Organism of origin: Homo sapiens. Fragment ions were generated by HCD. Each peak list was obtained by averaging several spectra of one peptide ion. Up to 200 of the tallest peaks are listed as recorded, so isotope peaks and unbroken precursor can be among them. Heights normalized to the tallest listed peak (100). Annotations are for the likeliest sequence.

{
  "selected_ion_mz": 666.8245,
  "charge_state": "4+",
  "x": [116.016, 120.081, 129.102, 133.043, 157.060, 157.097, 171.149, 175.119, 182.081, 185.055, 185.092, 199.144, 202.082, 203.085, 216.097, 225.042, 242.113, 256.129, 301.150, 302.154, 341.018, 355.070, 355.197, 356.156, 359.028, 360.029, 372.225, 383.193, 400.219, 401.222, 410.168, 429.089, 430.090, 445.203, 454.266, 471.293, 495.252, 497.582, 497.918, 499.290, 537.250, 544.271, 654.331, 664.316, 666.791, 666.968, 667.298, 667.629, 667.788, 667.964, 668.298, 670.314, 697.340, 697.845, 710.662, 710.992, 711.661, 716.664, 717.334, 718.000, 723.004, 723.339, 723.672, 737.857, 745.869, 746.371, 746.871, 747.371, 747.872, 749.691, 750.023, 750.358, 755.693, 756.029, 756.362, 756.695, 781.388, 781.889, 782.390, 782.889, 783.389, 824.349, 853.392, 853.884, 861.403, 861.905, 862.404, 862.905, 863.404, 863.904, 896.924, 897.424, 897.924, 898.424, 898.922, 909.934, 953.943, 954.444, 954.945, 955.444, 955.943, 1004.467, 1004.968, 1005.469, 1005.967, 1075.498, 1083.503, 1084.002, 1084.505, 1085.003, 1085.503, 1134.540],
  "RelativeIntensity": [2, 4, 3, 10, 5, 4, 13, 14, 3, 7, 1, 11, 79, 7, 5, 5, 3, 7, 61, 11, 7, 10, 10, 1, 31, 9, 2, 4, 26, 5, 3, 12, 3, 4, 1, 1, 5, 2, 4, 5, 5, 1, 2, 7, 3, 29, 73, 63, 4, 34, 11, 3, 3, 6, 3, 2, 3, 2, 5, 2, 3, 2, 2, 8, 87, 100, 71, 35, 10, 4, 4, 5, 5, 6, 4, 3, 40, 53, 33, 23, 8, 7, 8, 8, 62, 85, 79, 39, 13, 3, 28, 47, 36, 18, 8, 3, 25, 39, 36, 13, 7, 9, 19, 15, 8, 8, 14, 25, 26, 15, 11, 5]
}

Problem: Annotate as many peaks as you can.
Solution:
- int. VG-CO, 129.102
- imm C(cam), 133.043
- int. VG, 157.097
- int. VV-CO, 171.149
- y1, 175.119
- b2-NH3, 185.055
- int. PS, 185.092
- int. VV, 199.144
- b2, 202.082
- b2 13C, 203.085
- int. TN, 216.097
- int. APS, 256.129
- b3, 301.150
- b3 13C, 302.154
- a4, 372.225
- b4-NH3, 383.193
- b4, 400.219
- b4 13C, 401.222
- a5, 471.293
- y14^3, 497.582
- b5, 499.290
- y6, 664.316
- y13^2, 697.340
- y14^2, 745.869
- y14^2 13C, 746.371
- y14^2 13C2, 746.871
- y14^2 13C3, 747.371
- y22^3, 755.693
- y22^3 13C, 756.029
- y22^3 13C2, 756.362
- y22^3 13C3, 756.695
- y15^2, 781.388
- y15^2 13C, 781.889
- y15^2 13C2, 782.390
- y15^2 13C3, 782.889
- y7, 824.349
- y16^2, 861.403
- y16^2 13C, 861.905
- y16^2 13C2, 862.404
- y16^2 13C3, 862.905
- y17^2, 896.924
- y17^2 13C, 897.424
- y17^2 13C2, 897.924
- y17^2 13C3, 898.424
- y18^2, 953.943
- y18^2 13C, 954.444
- y18^2 13C2, 954.945
- y18^2 13C3, 955.444
- y19^2, 1004.467
- y19^2 13C, 1004.968
- y19^2 13C2, 1005.469
- y19^2 13C3, 1005.967
- y21^2, 1083.503
- y21^2 13C, 1084.002
- y21^2 13C2, 1084.505
- y21^2 13C3, 1085.003

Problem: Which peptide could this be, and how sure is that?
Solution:
1. SNVVVGTTNAC(+57.02)APSARVGVC(+57.02)GGSC(+57.02)KR (confidence 0.99)

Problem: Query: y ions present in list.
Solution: y1, y6, y7, y13, y14, y15, y16, y17, y18, y19, y21 and y22.

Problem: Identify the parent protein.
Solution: Keratin, type II cuticular Hb6 (KRT86, O43790), residues 460 to 485.